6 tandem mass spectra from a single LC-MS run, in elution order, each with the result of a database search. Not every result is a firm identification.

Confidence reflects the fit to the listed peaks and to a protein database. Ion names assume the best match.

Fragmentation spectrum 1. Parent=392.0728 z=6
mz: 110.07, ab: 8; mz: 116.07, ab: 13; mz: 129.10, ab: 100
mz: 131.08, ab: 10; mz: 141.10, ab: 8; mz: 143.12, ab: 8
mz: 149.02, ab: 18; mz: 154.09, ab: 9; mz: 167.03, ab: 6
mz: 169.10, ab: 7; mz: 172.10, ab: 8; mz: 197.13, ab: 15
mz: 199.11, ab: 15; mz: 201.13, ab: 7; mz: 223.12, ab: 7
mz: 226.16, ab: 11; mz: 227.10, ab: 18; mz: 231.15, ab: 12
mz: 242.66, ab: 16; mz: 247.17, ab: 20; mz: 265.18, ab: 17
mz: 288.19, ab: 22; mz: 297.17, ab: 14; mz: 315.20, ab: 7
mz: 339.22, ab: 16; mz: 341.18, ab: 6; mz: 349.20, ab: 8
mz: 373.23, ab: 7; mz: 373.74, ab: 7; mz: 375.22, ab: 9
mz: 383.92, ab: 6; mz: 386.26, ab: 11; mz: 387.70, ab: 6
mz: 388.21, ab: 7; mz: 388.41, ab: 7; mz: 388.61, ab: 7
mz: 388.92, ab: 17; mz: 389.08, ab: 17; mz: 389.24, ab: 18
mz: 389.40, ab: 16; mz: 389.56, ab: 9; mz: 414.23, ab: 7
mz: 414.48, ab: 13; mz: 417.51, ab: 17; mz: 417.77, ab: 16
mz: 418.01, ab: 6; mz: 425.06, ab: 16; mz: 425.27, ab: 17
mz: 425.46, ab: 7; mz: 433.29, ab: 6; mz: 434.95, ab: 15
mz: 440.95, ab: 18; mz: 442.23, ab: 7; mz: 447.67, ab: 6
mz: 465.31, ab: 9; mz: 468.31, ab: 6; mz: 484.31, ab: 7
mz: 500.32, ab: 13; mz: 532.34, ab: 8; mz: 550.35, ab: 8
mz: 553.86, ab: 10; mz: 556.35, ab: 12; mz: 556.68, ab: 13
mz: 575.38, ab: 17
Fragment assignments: 373.23 is y(7)(2+) | 425.27 is y(12)(3+) | 500.32 is y(14)(3+) +PK | 556.35 is y(16)(3+) +PA | 227.10 is b(2) +PE | 341.18 is b(7)(2+) | 129.10 is y(1)-H2O | 199.11 is a(2) | 389.24 is parent-NH3(6+) | 389.40 is parent-NH3(6+) iso1 | 556.68 is y(16)(3+) iso1
Proposed peptide: PEPAKSAPAPKKGSKKAVTKAQK
Probability: 60%

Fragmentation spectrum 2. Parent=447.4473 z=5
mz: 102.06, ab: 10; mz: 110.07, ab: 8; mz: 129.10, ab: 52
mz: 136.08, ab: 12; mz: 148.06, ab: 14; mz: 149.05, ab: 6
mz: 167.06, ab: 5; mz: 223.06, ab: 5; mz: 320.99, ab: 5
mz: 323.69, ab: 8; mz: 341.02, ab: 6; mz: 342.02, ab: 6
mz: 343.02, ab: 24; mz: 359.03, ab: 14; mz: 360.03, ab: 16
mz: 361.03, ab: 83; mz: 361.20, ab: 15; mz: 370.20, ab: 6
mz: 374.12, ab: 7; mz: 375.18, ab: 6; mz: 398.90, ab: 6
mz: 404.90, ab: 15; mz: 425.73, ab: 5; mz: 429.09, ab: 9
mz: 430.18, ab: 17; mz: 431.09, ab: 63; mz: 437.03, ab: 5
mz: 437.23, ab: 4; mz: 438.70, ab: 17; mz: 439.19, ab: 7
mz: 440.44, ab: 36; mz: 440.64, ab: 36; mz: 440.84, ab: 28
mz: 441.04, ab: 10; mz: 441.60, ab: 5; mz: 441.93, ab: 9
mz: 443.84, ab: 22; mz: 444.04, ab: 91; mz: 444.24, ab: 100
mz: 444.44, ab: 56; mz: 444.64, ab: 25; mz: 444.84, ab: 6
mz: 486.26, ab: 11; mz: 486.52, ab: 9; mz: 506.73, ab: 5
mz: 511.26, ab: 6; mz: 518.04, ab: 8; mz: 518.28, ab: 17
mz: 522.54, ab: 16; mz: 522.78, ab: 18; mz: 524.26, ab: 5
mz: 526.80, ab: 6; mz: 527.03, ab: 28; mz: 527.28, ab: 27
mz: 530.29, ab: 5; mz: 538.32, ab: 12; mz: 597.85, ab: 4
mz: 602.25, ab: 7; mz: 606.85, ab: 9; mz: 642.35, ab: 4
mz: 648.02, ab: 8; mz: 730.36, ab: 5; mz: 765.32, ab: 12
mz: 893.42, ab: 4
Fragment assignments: 148.06 is y(1) +E | 518.28 is y(4) +ELK | 323.69 is y(5)(2+) +K | 538.32 is y(9)(2+) | 606.85 is y(10)(2+) +H | 404.90 is y(10)(3+) | 648.02 is y(17)(3+) | 893.42 is b(8) | 511.26 is b(9)(2+) +K | 730.36 is b(13)(2+) | 597.85 is y(10)-H2O(2+) | 438.70 is b(8)-NH3(2+) | 443.84 is parent-H2O(5+) | 444.04 is parent-NH3(5+) | 102.06 is Imm-E | 110.07 is Imm-H | 136.08 is Imm-Y | 444.24 is parent-NH3(5+) iso1 | 444.44 is parent-NH3(5+) iso2 | 444.64 is parent-NH3(5+) iso3
Proposed peptide: KYSGREGDKHTLSKKELKE
Probability: 90%

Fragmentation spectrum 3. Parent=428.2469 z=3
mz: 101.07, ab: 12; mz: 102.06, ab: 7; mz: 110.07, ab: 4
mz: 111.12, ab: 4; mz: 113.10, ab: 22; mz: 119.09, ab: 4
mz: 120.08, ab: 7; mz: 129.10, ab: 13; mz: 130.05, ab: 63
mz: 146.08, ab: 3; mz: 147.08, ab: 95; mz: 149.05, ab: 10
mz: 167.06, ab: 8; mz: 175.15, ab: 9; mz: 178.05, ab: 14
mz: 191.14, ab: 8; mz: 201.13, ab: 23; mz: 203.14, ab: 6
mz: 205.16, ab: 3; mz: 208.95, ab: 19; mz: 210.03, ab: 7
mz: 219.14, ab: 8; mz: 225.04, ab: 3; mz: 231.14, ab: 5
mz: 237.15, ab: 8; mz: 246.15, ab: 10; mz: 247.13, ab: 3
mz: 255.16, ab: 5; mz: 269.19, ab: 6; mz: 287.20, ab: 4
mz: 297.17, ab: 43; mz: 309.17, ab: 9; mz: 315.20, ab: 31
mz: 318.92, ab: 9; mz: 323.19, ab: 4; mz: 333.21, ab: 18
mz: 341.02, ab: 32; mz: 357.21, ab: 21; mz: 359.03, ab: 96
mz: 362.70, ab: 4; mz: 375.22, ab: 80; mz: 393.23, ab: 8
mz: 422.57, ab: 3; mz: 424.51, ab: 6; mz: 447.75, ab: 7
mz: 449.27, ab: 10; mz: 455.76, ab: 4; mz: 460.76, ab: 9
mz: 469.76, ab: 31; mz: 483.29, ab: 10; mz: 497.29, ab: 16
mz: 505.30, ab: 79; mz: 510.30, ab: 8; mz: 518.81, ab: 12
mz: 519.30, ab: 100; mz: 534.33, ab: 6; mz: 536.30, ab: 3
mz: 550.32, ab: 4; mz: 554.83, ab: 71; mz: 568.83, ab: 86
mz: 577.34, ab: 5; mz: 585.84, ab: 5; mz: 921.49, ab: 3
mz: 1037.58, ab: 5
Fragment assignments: 147.08 is y(1) +Q | 246.15 is y(2) +V | 362.70 is b(6)(2+) | 469.76 is b(8)(2+) +LT | 1037.58 is b(9) +V | 519.30 is b(9)(2+) | 568.83 is b(10)(2+) +V | 130.05 is y(1)-NH3 | 577.34 is b(5)-H2O | 921.49 is b(8)-NH3 | 460.76 is b(8)-H2O(2+) | 510.30 is b(9)-H2O(2+) | 422.57 is parent-NH3(3+) | 101.07 is Imm-Q | 102.06 is Imm-E
Proposed peptide: ARNPRELTVVQ
Probability: 90%

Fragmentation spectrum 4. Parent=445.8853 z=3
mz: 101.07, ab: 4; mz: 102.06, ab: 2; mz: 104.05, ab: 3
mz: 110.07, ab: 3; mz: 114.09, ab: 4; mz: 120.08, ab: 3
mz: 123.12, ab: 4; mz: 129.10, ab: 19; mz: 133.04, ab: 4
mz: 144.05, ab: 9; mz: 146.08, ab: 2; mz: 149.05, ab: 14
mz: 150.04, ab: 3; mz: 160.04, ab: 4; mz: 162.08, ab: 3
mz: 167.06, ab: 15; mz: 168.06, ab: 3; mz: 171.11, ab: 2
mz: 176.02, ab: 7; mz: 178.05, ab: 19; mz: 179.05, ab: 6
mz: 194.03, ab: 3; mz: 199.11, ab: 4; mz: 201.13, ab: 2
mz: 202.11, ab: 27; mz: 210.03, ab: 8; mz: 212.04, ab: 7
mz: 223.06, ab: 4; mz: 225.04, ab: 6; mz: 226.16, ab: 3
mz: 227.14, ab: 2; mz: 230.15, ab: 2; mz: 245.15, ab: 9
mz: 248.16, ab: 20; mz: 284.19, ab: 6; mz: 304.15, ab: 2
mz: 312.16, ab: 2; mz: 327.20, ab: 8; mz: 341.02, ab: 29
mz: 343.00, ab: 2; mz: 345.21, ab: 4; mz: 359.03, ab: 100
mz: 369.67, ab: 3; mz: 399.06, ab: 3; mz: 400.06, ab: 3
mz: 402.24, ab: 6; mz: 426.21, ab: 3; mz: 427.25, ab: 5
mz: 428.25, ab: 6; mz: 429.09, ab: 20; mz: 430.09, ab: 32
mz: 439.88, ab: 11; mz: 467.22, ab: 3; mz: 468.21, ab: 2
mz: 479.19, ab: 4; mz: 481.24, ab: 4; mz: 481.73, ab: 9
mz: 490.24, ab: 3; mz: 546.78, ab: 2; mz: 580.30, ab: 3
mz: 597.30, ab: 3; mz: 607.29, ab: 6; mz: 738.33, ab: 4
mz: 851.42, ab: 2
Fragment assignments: 179.05 is y(1) +C(+57.02) | 479.19 is y(4) +DGK | 607.29 is y(5) +K | 304.15 is y(5)(2+) | 738.33 is y(6) +M | 369.67 is y(6)(2+) | 851.42 is y(7) +I | 426.21 is y(7)(2+) | 490.24 is y(8)(2+) +Q | 546.78 is y(9)(2+) +I | 481.24 is y(8)-H2O(2+) | 481.73 is y(8)-NH3(2+) | 467.22 is b(4)-H2O | 468.21 is b(4)-NH3 | 101.07 is a(1) | 439.88 is parent-H2O(3+) | 104.05 is Imm-M | 133.04 is Imm-C(cam)
Proposed peptide: QDIQIMKDGKC(+57.02)
Probability: 90%

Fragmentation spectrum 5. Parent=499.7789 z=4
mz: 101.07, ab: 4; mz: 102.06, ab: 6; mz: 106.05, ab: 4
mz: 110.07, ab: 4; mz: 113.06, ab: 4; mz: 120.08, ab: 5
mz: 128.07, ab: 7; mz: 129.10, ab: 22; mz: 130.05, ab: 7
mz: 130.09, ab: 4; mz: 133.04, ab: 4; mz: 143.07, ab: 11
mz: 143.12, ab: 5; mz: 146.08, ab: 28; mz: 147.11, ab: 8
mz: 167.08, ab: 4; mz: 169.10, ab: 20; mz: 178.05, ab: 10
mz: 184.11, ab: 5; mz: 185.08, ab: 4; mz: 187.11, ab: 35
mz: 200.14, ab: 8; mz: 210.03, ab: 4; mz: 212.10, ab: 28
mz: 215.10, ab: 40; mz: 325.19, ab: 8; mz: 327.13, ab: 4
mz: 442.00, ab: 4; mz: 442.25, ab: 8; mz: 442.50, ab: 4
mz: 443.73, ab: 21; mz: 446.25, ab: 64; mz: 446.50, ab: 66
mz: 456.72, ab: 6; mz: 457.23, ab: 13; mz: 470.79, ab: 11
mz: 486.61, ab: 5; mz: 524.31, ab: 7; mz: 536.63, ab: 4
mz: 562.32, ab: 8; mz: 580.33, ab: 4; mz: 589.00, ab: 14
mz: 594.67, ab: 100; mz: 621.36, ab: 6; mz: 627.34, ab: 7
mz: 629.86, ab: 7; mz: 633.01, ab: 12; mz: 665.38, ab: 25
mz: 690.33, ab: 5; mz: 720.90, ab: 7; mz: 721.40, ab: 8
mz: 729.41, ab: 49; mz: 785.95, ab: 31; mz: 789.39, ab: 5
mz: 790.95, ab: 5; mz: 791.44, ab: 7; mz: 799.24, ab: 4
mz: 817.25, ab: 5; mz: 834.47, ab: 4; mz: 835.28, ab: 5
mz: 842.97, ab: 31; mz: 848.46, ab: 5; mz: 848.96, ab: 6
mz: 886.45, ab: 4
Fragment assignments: 147.11 is y(1) +K | 580.33 is y(9)(2+) | 629.86 is y(10)(2+) +V | 665.38 is y(11)(2+) +A | 729.41 is y(12)(2+) +Q | 486.61 is y(12)(3+) | 785.95 is y(13)(2+) +I | 524.31 is y(13)(3+) | 842.97 is y(14)(2+) +N | 562.32 is y(14)(3+) | 594.67 is y(15)(3+) +P | 446.25 is y(15)(4+) | 633.01 is y(16)(3+) +D | 215.10 is b(2) +VD | 129.10 is y(1)-H2O | 130.09 is y(1)-NH3 | 720.90 is y(12)-NH3(2+) | 834.47 is y(14)-NH3(2+) | 187.11 is a(2) | 184.11 is internal PN-CO | 212.10 is internal PN | 325.19 is internal PNI | 327.13 is internal DPN | 101.07 is Imm-Q | 102.06 is Imm-E | 446.50 is y(15)(4+) iso1 | 721.40 is y(12)-NH3(2+) iso1
Proposed peptide: VDPNIQAVRTQEKEQIK
Probability: 99%

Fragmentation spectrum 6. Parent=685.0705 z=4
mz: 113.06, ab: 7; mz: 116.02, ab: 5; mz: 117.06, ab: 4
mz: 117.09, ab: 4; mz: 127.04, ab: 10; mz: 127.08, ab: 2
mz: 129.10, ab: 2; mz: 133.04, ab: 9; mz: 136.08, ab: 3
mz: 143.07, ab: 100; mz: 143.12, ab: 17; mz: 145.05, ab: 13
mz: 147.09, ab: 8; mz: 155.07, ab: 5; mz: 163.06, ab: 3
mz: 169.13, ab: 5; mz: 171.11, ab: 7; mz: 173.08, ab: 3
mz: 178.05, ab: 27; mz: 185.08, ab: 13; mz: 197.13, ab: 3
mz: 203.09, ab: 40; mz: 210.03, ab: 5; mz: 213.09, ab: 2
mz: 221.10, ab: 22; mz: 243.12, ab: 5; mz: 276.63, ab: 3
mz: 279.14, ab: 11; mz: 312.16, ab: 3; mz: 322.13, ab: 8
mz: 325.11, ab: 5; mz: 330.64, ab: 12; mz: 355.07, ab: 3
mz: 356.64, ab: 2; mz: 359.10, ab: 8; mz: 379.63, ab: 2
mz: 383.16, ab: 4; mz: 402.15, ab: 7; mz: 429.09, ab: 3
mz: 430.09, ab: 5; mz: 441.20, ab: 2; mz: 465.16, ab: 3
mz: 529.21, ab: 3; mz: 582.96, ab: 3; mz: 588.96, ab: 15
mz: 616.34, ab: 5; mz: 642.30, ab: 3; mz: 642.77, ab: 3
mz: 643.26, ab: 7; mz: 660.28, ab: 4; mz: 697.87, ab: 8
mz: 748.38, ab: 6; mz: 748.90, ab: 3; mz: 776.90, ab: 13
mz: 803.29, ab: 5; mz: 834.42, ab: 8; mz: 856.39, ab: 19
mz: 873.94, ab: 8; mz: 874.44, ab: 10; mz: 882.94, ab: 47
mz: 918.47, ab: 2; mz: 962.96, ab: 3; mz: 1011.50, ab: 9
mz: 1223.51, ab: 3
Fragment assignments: 748.38 is y(6) | 616.34 is y(10)(2+) | 697.87 is y(11)(2+) +Y | 776.90 is y(13)(2+) +GT | 834.42 is y(14)(2+) +D | 882.94 is y(15)(2+) +P | 588.96 is y(15)(3+) | 962.96 is y(16)(2+) +C(+57.02) | 642.30 is y(16)(3+) | 856.39 is y(22)(3+) | 171.11 is b(2) +AV | 129.10 is y(1)-H2O | 873.94 is y(15)-H2O(2+) | 874.44 is y(15)-NH3(2+) | 143.12 is a(2) | 312.16 is internal PVD | 529.21 is internal PVDGC(+57.02) | 643.26 is internal PVDGC(+57.02)N | 133.04 is Imm-C(cam) | 136.08 is Imm-Y
Proposed peptide: AVPVDGC(+57.02)NC(+57.02)PDGTYLNQKGEC(+57.02)VRK
Probability: 90%

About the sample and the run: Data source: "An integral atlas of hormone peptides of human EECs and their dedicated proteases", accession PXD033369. The sample derives from Homo sapiens. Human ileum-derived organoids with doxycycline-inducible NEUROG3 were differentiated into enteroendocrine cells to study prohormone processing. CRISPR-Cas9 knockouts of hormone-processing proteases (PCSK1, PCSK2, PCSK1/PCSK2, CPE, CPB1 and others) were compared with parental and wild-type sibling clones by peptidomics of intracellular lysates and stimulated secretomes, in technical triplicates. Conditions of this sample: genotype: wild type. No protease step here; the peptides were measured undigested. For these measurements the instrument was Orbitrap Exploris 480.